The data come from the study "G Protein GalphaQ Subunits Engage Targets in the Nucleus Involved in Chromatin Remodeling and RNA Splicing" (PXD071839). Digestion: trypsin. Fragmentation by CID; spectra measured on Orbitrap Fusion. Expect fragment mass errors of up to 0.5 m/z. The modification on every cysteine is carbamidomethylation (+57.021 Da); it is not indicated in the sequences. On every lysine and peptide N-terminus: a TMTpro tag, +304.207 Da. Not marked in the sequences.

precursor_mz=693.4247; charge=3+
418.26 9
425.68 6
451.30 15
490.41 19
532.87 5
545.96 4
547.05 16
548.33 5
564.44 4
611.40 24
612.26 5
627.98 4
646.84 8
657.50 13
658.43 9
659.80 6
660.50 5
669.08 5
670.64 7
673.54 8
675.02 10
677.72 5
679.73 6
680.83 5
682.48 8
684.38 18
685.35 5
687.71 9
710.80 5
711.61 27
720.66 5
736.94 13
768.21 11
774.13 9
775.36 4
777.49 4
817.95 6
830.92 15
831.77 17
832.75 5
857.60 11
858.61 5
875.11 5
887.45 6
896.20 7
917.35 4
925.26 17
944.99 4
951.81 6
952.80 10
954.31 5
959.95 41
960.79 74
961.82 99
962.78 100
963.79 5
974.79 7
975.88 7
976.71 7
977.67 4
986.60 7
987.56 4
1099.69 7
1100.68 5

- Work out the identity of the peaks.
  418.26: b1 | 490.41: b3^2 | 547.05: b4^2 | 611.40: b5^2 | 646.84: b6^2 | 657.50: y5 | 687.71: parent-H2O^3 | 711.61: b7^2 | 768.21: b8^2 | 830.92: y11^2 | 857.60: y7 | 858.61: y7 M+1 | 896.20: b10^2 | 951.81: a3 | 952.80: b11^2 | 961.82: b3-H2O | 962.78: b3-NH3 | 963.79: b3-NH3 M+1 | 986.60: y8 | 987.56: y8 M+1 | 1099.69: y9 | 1100.68: y9 M+1

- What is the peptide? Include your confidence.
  {"IKELEAEIQQLR": "99%"}